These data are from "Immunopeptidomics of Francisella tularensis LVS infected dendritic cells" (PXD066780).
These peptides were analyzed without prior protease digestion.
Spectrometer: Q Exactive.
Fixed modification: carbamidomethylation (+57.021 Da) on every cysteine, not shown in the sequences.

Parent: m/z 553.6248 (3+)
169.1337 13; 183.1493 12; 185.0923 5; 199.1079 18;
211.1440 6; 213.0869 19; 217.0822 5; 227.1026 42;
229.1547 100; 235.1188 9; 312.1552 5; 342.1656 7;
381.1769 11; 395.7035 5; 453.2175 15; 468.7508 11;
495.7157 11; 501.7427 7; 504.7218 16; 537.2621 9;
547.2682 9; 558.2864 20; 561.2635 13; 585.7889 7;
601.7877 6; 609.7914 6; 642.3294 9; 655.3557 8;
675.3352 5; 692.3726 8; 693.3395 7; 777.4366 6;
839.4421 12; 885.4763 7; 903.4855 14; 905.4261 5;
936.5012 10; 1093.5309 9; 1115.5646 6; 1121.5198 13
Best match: LPHFLHASPDVSEPI
Certainty: high, 90%
Modifications: none
Calculated monoisotopic mass: 1657.8464 Da
Precursor mass error: +3.7 ppm
Intensity explained: 35%
Protein: Platelet glycoprotein 4 (Cd36, Q08857)
Location: 343-357
Protein's organism: Mus musculus
Neutral mass: 1657.853 Da
Order not fixed by the main ion series: L1-P2, H3-S8, P9-D10, V11-E13, P14-I15
Peak identities:
  229.1547 y2
  211.1440 b2
  903.4855 b8
  1115.5646 b10
  558.2864 b10^2
  885.4763 b8-H2O
  642.3294 b12-H2O^2
  183.1493 a2
  312.1552 internal PDV